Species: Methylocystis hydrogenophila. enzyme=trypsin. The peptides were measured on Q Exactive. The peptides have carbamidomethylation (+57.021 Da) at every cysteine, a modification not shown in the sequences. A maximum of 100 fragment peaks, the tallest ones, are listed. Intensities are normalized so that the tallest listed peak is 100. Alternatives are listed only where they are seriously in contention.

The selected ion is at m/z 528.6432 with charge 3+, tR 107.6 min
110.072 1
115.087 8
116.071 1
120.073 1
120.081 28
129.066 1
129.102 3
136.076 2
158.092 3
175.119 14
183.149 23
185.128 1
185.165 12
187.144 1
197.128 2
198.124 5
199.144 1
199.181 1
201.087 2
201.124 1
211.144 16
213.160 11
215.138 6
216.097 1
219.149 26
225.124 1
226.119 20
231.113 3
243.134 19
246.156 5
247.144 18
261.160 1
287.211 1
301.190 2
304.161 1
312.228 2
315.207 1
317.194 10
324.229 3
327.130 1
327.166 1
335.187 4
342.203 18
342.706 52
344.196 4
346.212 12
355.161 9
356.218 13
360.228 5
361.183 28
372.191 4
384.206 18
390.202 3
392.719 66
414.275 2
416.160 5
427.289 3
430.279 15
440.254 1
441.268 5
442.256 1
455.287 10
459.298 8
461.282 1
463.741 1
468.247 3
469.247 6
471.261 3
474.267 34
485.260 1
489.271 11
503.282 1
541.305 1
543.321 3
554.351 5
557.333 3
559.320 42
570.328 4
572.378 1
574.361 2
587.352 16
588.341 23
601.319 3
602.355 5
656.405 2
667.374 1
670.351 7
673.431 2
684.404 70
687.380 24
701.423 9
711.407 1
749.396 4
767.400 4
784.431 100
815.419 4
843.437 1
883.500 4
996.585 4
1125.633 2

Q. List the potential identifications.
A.
1. FVVLELVPQELAAR | secure

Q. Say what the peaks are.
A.
m/z 120.081: imm. F
m/z 158.092: y1-NH3
m/z 175.119: y1
m/z 185.128: int(LA)
m/z 185.165: int(VL-CO)
m/z 197.128: int(VP)
m/z 198.124: int(PQ-CO)
m/z 199.144: int(VV)
m/z 213.160: int(VL)
m/z 215.138: int(LE-CO)
m/z 219.149: a2
m/z 225.124: int(LE-H2O)
m/z 226.119: int(PQ)
m/z 243.134: int(LE)
m/z 246.156: y2
m/z 247.144: b2
m/z 312.228: int(VVL)
m/z 317.194: y3
m/z 335.187: y6-H2O^2
m/z 342.203: int(VLE)
m/z 344.196: y6^2
m/z 346.212: b3
m/z 355.161: int(PQE)
m/z 356.218: int(LEL)
m/z 384.206: y7-NH3^2
m/z 392.719: y7^2
m/z 430.279: y4
m/z 442.256: y8^2
m/z 455.287: int(VLEL)
m/z 459.298: b4
m/z 468.247: int(PQEL)
m/z 541.305: y5-H2O
m/z 559.320: y5
m/z 570.328: b5-H2O
m/z 588.341: b5
m/z 670.351: y6-NH3
m/z 673.431: a6
m/z 687.380: y6
m/z 701.423: b6
m/z 767.400: y7-NH3
m/z 784.431: y7
m/z 883.500: y8
m/z 996.585: y9
m/z 1125.633: y10

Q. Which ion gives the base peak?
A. Assignment for m/z 784.431: y7, i.e. the last 7 residues (PQELAAR), charge 1+.

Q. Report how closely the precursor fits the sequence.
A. With a calculated m/z of 528.6434, the error comes to -0.3 ppm.

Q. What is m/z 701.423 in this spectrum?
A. Identity of m/z 701.423: b6 - the first 6 residues (FVVLEL), charge 1+.